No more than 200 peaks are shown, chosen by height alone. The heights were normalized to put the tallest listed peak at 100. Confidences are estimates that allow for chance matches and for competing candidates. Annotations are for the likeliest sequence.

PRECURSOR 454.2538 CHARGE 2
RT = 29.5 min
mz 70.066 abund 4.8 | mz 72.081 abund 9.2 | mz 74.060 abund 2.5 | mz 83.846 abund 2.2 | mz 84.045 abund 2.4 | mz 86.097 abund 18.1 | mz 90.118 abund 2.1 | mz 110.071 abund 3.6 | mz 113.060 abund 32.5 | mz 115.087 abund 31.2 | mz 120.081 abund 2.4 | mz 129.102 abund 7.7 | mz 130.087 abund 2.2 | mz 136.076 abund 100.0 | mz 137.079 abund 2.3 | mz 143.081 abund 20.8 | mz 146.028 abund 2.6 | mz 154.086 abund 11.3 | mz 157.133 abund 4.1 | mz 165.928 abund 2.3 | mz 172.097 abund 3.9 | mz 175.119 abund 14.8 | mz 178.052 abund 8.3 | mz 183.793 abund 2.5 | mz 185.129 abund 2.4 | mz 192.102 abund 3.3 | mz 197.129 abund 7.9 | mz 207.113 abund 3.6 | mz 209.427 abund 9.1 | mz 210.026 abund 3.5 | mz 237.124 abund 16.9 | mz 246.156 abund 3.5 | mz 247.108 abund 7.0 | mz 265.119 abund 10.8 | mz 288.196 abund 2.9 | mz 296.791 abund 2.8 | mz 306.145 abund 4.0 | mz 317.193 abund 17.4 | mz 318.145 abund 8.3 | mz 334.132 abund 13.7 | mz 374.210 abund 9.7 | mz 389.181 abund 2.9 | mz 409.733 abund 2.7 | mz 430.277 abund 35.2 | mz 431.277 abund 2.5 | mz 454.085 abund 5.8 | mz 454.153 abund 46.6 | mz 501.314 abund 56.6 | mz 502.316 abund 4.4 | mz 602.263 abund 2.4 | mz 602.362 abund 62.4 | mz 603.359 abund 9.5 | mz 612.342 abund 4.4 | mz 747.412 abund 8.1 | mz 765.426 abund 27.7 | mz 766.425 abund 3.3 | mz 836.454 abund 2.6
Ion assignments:
y1 +R	175.119
y2 +A	246.156
y3 +A	317.193
y4 +I	430.277
y5 +A	501.314
y6 +T	602.362
y7 +Y	765.426
y8 +A	836.454
b2 +AA	143.081
b3 +Y	306.145
y7-H2O	747.412
y7-H2O++	374.210
y8-H2O++	409.733
b4-H2O	389.181
a2	115.087
internal AI-CO	157.133
internal AI	185.129
internal YT-CO	237.124
internal YT-H2O	247.108
internal YT	265.119
imm. T	74.060
imm. L/I	86.097
imm. Y	136.076
imm. Y iso1	137.079
y4 iso1	431.277
y5 iso1	502.316
y7 iso1	766.425
Call: AAYTAIAAR - very strong, 99%
PTMs: none; Molecular formula: C40H66N12O12; Monoisotopic mass: 906.4923 Da; Matched intensity: 68%; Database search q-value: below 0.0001; From protein: DUF885 domain-containing protein (RAM_15115, A0A9R0NVR3); Protein positions: 599-607; Protein's organism: Amycolatopsis mediterranei; Order taken from the database: none

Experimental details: The sample is from Amycolatopsis mediterranei S699. Proteome profiling compares wild type Amycolatopsis mediterranei S699 with the mutant DCO#34, which produces 24-desmethylrifamycin B, at 42 h and 96 h of growth to study how rifamycin and its analog are made. A strain that does not produce the analog serves as negative control. Sample details: material: cells. Protease for the digest: trypsin. MS instrument: Q Exactive.